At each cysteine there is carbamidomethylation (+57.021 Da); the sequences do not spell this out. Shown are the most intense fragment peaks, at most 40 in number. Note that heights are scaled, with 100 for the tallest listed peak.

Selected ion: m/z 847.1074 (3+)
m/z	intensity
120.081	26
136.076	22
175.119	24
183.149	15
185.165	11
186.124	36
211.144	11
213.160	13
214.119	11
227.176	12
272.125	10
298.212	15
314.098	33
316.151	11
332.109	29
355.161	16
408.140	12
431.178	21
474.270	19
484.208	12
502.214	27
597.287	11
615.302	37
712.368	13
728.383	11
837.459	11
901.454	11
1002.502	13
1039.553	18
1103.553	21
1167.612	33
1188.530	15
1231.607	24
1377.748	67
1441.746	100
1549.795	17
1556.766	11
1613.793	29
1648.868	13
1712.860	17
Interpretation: DSEVALLVVGDPLGATTHTDM[+15.9949]LLR, probability 99%
PTMs: oxidation on M21; Formula: C109H183N29O38S; Mass error: +0.2 ppm; Cleavages seen: 14 of 23
Fragment matches:
y_13	1441.75
y_13-CH4SO	1377.75
b_6	615.30
b_3-H2O	314.10
y_11-CH4SO	1167.61
b_3	332.11
y_15	1613.79
b_5	502.21
y_11	1231.61
y_1	175.12
y_9	1103.55
b_4	431.18
y_9-CH4SO	1039.55
y_16	1712.86
y_15-CH4SO	1549.80
int ALL	298.21
int PL-CO	183.15
y_8	1002.50
y_13-H2O(2+)	712.37
int LV	213.16
y_16-CH4SO	1648.87
b_5-H2O	484.21
int LL	227.18
y_7	901.45
int SEV	316.15
int LV-CO	185.17
b_7	728.38
y_14	1556.77
y_7-CH4SO	837.46
b_6-H2O	597.29
int PL	211.14
int VGD	272.13

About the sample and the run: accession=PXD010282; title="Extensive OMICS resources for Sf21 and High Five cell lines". The study's record names Spodoptera frugiperda and Trichoplusia ni. The protease here was trypsin. Where isotope peaks gave a fragment's charge, it was converted to its singly charged m/z.